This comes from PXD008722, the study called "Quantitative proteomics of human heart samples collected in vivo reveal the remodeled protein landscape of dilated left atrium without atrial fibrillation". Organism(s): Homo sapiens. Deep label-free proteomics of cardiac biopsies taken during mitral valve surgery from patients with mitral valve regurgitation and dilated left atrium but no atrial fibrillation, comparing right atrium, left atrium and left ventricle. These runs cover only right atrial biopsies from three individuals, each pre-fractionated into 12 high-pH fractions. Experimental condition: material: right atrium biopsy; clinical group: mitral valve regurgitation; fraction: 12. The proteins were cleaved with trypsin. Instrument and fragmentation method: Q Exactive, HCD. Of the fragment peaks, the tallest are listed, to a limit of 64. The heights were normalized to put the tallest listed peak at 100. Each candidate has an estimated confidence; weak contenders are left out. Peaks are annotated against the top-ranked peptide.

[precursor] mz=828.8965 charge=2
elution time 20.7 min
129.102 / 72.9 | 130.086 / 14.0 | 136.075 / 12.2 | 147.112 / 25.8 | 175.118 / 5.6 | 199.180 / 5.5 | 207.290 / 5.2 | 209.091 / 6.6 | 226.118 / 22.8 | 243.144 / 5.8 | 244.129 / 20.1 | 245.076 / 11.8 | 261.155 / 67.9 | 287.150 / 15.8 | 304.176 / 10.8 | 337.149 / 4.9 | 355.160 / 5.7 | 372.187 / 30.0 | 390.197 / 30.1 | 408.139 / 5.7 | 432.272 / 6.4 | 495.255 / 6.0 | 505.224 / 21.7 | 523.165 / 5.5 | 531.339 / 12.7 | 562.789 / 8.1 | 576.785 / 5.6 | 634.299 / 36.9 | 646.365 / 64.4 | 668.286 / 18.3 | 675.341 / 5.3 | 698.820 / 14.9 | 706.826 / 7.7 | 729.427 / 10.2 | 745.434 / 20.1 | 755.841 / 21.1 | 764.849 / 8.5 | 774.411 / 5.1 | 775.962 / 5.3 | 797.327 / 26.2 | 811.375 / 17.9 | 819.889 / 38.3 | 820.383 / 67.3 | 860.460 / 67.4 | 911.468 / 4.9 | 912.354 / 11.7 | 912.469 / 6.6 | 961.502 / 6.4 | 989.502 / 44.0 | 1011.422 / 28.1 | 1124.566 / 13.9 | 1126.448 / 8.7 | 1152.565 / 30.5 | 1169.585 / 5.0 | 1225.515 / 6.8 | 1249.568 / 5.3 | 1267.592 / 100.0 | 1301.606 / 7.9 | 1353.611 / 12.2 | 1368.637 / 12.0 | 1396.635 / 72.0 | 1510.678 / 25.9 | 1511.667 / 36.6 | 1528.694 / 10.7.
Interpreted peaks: [(129.102, "y1-18"), (130.086, "y1-17"), (136.075, "Y immonium"), (147.112, "y1"), (243.144, "y2-18"), (244.129, "y2-17"), (245.076, "internal DE"), (261.155, "y2"), (287.150, "b2-17"), (304.176, "b2"), (372.187, "y3-18"), (390.197, "y3"), (408.139, "internal DEY"), (432.272, "b3"), (495.255, "b8(2+)"), (505.224, "y4"), (523.165, "internal DEYD"), (531.339, "b4"), (576.785, "b9(2+)"), (634.299, "b10(2+)"), (646.365, "b5"), (668.286, "y5"), (698.820, "b11(2+)"), (745.434, "b6"), (755.841, "b12(2+)"), (797.327, "y6"), (819.889, "p-18(2+)"), (820.383, "p-17(2+)"), (860.460, "b7"), (912.354, "y7"), (961.502, "a8"), (989.502, "b8"), (1011.422, "y8"), (1124.566, "a9"), (1126.448, "y9"), (1152.565, "b9"), (1225.515, "y10"), (1267.592, "b10"), (1353.611, "y11"), (1368.637, "a11"), (1396.635, "b11"), (1510.678, "b12")]
Best match: FRKVDVDEYDENK
Chance of being right: 0.99
Mods: none
Molecular formula: C72H109N19O26
Calculated monoisotopic mass: 1655.7791 Da
Intensity explained: 85%
Bond coverage: 11 of 12
From protein: Actin-related protein 2/3 complex subunit 5 (ARPC5, O15511)
Residues: 11-23
Species: Homo sapiens
Measured neutral mass: 1655.778 Da
Stretches of unproven order: F1-R2